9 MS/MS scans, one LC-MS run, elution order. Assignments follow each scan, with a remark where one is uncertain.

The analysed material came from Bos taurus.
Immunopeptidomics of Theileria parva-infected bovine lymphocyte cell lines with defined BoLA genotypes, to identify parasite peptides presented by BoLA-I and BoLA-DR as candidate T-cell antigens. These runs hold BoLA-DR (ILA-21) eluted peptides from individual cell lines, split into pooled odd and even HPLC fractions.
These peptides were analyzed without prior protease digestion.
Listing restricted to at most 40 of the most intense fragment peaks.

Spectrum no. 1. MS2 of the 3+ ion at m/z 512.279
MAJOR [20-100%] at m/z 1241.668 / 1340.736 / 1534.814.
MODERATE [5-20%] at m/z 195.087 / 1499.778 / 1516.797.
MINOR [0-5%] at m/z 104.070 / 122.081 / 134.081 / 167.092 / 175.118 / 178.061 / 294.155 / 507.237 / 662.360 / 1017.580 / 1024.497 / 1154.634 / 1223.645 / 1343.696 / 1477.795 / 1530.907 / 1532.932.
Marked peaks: y1 (175.118); y9 (1017.580); y10 (1154.634); y11 (1241.668); y12 (1340.736); y13 (1477.795); b2 (195.087); b3 (294.155); b12 (1223.645); y12-NH3++ (662.360); a2 (167.092); precursor (1534.814)
Leading candidate: GHVSHGHGRIGKHR
Confidence: high, 99%
Modifications: none

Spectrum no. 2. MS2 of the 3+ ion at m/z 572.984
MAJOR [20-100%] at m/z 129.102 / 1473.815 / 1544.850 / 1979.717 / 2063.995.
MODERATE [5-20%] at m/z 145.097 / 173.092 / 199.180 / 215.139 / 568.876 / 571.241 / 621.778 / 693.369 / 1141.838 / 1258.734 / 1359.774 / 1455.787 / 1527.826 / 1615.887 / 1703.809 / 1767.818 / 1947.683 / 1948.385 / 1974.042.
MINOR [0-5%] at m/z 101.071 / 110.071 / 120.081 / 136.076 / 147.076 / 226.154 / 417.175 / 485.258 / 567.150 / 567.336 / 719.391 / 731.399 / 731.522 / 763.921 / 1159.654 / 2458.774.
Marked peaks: y9 (1159.654); y10 (1258.734); y11 (1359.774); y12 (1473.815); y13 (1544.850); y14 (1615.887); b2 (173.092); y13-NH3 (1527.826); y13-H2O++ (763.921); a2 (145.097); internal IT (215.139); Imm-Q (101.071)
Leading candidate: TAANTVAQITKRKWE
Confidence: fairly high, 90%
Modifications: none

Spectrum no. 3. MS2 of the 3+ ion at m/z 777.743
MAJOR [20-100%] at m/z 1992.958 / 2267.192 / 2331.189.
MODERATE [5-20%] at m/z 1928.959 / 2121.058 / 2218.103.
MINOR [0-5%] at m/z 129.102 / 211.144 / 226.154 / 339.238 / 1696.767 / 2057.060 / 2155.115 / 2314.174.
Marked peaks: y14 (1696.767); y17 (1992.958); y18 (2121.058); y19 (2218.103); b2 (211.144); b3 (339.238); y17-CH4SO (1928.959); y18-CH4SO (2057.060); precursor (2331.189)
Leading candidate: LPKPAKPMSQMRMATPM[Oxidation]LMR
Confidence: very low, 15%
Other contenders: LPKPAKPMSQMRM[Oxidation]ATPMLMR - very low, 10%; LPKPAKPMSQMRMATPMLM[Oxidation]R - very low, 10%; LPKPAKPMSQM[Oxidation]RMATPMLMR - very low, 10%; something else - low, 55%
The doubt is over which residue is modified.

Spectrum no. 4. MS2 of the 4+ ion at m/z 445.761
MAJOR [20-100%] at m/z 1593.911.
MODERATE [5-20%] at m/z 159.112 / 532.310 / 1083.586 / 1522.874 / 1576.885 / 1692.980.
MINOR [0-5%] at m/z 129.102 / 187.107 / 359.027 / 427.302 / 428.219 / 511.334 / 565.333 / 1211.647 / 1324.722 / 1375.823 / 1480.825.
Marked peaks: y9 (1083.586); y10 (1211.647); y11 (1324.722); y12 (1480.825); y13 (1593.911); y14 (1692.980); b2 (187.107); y7-H2O++ (428.219); y13-NH3 (1576.885); a2 (159.112); internal LRIQ (511.334)
Leading candidate: SVLRIQPLRVQRDEA
Confidence: fairly high, 90%
Modifications: none

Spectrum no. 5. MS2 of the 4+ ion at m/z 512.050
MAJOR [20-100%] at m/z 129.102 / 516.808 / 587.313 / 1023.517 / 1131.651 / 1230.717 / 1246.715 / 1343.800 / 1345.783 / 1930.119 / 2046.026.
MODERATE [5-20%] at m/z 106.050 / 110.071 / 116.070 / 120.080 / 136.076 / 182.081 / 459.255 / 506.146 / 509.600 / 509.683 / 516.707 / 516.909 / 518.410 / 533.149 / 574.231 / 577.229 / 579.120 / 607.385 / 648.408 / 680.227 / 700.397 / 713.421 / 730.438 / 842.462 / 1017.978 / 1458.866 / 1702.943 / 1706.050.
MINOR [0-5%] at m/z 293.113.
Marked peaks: y1 (116.070); y10 (1246.715); y11 (1345.783); y12 (1458.866); b5 (459.255); b6 (587.313); b7 (700.397); b17 (1930.119); Imm-Y (136.076)
Leading candidate: KVSGSQIVDIDKRKYLVP
Confidence: fairly high, 90%
Modifications: none

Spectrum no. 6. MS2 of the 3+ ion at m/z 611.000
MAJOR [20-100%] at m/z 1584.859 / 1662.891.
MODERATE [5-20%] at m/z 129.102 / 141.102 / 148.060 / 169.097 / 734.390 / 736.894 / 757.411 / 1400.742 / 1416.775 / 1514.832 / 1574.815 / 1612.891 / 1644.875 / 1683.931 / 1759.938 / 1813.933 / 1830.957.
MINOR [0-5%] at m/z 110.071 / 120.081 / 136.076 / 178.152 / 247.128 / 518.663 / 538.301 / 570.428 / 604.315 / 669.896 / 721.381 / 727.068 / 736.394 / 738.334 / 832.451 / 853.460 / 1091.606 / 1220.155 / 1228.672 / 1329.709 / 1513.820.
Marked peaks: y1 (148.060); y2 (247.128); y9 (1091.606); y10 (1228.672); y11 (1329.709); y14 (1662.891); y15 (1759.938); b2 (169.097); b13++ (736.394); b14 (1584.859); b15 (1683.931); y14-H2O (1644.875); a2 (141.102); Imm-H (110.071); Imm-Y (136.076)
Leading candidate: APPVHTHGLIREYIVE
Confidence: high, 99%
Modifications: none

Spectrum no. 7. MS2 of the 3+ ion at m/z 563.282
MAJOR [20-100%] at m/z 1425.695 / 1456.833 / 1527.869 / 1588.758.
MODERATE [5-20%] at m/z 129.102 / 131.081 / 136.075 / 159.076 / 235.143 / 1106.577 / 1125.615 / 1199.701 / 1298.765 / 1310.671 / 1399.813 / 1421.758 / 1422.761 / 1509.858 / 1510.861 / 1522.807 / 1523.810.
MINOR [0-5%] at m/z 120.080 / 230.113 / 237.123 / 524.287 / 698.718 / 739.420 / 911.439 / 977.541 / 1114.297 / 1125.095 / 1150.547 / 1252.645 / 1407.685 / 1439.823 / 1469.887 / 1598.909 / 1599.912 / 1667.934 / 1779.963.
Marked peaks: y9 (977.541); y10 (1106.577); y12 (1310.671); y13 (1425.695); y14 (1588.758); y13-H2O (1407.685); a2 (235.143); Imm-F (120.080); Imm-Y (136.075)
Leading candidate: VYDGFEGFAKGQIKE
Confidence: fairly high, 90%
Modifications: none
Probable co-eluting peptide: SAAGTVAQIIRRKWE [z=3] - b2 (159.076); b3 (230.113); y9 (1199.701); y10 (1298.765); y11 (1399.813); y12 (1456.833); y13 (1527.869); y14 (1598.909)

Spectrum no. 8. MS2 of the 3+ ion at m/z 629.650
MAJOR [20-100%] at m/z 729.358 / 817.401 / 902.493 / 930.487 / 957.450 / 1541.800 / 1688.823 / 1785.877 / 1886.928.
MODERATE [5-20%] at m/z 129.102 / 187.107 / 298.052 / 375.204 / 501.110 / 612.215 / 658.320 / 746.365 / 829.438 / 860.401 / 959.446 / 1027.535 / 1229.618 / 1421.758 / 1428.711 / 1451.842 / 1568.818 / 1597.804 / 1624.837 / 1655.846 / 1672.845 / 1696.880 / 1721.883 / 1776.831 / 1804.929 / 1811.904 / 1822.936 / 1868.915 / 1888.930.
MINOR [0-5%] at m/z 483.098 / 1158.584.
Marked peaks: y3 (375.204); y6 (658.320); y7 (729.358); y8 (860.401); y9 (957.450); y13 (1428.711); y14 (1541.800); y15 (1688.823); y16 (1785.877); b6 (746.365); b7 (817.401); b8 (930.487); b9 (1027.535); b10 (1158.584); b11 (1229.618); y1-H2O (129.102); y15-CH4SO (1624.837); y16-CH4SO (1721.883); a8 (902.493); precursor (1886.928)
Leading candidate: TPM[Oxidation]LMRALPMAGPEPMK
Confidence: fairly high, 85%
Other contenders: TPMLM[Oxidation]RALPMAGPEPMK - very low, 10%
The doubt is over which residue is modified.
Modifications: oxidation on M3

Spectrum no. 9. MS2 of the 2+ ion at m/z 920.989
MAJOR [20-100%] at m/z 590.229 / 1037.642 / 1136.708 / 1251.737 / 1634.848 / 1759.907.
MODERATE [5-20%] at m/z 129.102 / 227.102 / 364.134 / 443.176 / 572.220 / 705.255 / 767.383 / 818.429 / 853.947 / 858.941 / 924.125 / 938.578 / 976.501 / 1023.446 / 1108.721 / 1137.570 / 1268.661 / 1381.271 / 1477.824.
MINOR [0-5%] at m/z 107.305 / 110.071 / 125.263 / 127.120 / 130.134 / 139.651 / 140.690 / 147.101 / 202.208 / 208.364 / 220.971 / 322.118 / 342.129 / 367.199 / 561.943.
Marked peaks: y3 (364.134); y5 (590.229); y6 (705.255); b9 (938.578); b10 (1037.642); b11 (1136.708); b12 (1251.737); b14 (1477.824); y5-H2O (572.220); a11 (1108.721); internal PE (227.102); internal DPE (342.129); internal DPET (443.176)
Leading candidate: AALNSVRLLVVDPETDE
Confidence: fairly high, 90%
Modifications: none